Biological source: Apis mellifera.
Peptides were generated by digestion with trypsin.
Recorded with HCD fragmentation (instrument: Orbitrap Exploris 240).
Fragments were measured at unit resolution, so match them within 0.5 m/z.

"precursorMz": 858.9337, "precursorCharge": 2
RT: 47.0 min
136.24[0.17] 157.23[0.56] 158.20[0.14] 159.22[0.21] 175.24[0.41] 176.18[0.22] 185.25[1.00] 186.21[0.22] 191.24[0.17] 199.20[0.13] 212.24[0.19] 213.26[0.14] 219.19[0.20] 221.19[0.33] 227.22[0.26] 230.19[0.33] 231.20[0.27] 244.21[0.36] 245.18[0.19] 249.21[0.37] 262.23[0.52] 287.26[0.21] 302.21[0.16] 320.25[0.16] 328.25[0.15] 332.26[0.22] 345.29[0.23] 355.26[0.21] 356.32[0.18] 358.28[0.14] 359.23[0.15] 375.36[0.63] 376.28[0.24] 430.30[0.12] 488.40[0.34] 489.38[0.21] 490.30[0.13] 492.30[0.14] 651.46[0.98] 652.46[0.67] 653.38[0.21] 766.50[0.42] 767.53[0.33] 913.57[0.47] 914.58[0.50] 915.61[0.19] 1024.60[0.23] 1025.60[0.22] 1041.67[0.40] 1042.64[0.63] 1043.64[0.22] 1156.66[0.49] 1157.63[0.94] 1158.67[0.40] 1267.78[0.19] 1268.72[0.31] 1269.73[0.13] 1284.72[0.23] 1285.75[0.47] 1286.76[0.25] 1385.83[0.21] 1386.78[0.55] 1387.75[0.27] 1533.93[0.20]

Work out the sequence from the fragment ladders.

The precursor at m/z 858.9337 with charge 2+ has a neutral mass of 1715.853 Da.

y ions in order from the C-terminus, measured from water plus a proton (19.018):
y1 175.24: +156.22 = R
y2 262.23: +86.99 = S
y3 375.36: +113.13 = L/I
y4 488.40: +113.04 = L/I
y5 651.46: +163.06 = Y
y6 766.50: +115.04 = D
y7 913.57: +147.07 = F
y8 1041.67: +128.10 = K/Q
y9 1156.66: +114.99 = D
y10 1284.72: +128.06 = K/Q
y11 1385.83: +101.11 = T
MH+ - last y ion: 331.03 = residues left unassigned

From the N-terminus, the b series, with one proton (1.007) as its origin:
b2 185.25: +184.24 = possibly A + L/I, or P + S (order not shown)
b3 332.26: +147.01 = F

Reading, N- to C-terminus: [gap 184.24]FT(K/Q)D(K/Q)FDYLLSR (unresolved stretches are given as masses). Mass does not tell L from I, so L stands for either.

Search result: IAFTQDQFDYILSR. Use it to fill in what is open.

The gap of 184.24 is IA, calculated 184.121.
Total: 1715.852 Da calculated, 1715.853 Da from the precursor.

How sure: 99%
Interpreted peaks: 175.24 -> y1, 262.23 -> y2, 375.36 -> y3, 488.40 -> y4, 651.46 -> y5, 766.50 -> y6, 913.57 -> y7, 1041.67 -> y8, 1156.66 -> y9, 1284.72 -> y10, 1385.83 -> y11, 185.25 -> b2, 332.26 -> b3, 244.21 -> y2-H2O, 358.28 -> y3-NH3, 1024.60 -> y8-NH3, 1267.78 -> y10-NH3, 157.23 -> a2, 136.24 -> imm Y